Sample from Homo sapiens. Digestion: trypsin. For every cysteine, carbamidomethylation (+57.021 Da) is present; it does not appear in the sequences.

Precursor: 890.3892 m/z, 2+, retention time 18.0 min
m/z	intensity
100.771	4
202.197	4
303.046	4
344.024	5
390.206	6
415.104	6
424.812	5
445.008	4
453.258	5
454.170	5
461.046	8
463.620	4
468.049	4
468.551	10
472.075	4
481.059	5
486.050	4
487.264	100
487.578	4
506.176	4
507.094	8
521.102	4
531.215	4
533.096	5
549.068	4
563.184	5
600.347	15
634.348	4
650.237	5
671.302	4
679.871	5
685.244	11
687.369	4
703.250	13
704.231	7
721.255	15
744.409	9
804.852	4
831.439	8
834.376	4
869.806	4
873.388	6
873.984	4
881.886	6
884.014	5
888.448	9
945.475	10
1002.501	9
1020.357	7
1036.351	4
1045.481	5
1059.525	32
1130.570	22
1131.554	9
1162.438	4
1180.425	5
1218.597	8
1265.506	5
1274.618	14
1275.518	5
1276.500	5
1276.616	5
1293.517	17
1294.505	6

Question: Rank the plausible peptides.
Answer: {"GGGSCSGSAGGGGSGSLPSQR": 0.99}

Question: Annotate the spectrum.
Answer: 390.206 -> y(3); 487.264 -> y(4); 506.176 -> b(6); 563.184 -> b(7); 600.347 -> y(5); 687.369 -> y(6); 703.250 -> b(9)-H2O; 721.255 -> b(9); 744.409 -> y(7); 804.852 -> y(18) 2+; 831.439 -> y(8); 881.886 -> precursor-NH3 2+; 888.448 -> y(9); 945.475 -> y(10); 1002.501 -> y(11); 1059.525 -> y(12); 1130.570 -> y(13); 1162.438 -> b(16)-H2O; 1180.425 -> b(16); 1274.618 -> y(15); 1275.518 -> b(17)-H2O; 1293.517 -> b(17)

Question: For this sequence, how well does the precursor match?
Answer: Taking 890.3874 as the calculated m/z, the error equals +2.1 ppm.

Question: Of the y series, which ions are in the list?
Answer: y3, y4, y5, y6, y7, y8, y9, y10, y11, y12, y13, y15 and y18.

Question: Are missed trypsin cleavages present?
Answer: None were missed.